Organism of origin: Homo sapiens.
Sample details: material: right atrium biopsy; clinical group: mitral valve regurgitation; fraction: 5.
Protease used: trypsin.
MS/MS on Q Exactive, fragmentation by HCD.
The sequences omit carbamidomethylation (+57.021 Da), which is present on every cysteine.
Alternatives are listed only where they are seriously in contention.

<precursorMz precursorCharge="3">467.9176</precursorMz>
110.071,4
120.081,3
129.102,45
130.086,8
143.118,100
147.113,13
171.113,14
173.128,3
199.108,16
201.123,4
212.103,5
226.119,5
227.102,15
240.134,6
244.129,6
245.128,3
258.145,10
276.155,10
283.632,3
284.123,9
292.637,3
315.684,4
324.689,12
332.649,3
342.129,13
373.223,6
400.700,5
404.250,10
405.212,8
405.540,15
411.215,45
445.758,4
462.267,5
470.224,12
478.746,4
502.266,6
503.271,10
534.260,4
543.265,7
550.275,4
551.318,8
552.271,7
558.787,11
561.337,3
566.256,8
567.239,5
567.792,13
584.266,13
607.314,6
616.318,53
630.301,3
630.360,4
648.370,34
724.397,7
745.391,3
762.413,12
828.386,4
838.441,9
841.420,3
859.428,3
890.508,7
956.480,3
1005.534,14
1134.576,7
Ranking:
1. GIPEDKNPFKEK, 0.99
Modifications: none; Molecular formula: C63H100N16O20; Theoretical neutral mass: 1400.7300 Da; Matched intensity: 80%; Observed mass: 1400.731 Da; Stretches of unproven order: G1-I2
Assignments:
- 143.118: a2
- 616.318: y10^2
- 411.215: y10^3
- 129.102: y1-H2O
- 648.370: y5
- 199.108: internal PE-CO
- 227.102: internal PE
- 1005.534: y8
- 171.113: b2
- 342.129: internal PED
- 567.792: y9^2
- 584.266: internal PEDKN
- 147.113: y1
- 470.224: internal PEDK
- 324.689: y5^2
- 762.413: y6
- 558.787: y9-H2O^2
- 258.145: y2-H2O
- 503.271: y8^2
- 276.155: y2
- 404.250: y3
- 130.086: y1-NH3
- 551.318: y4
- 405.212: internal FKE
- 1134.576: y9
- 890.508: y7
- 373.223: internal PFK
- 607.314: y10-H2O^2
- 502.266: internal PFKE
- 244.129: internal DK
- 212.103: internal NP
- 630.360: y5-H2O
- 445.758: y7^2
- 315.684: y5-H2O^2
- 120.081: immonium F
- 245.128: internal PF
- 745.391: y6-NH3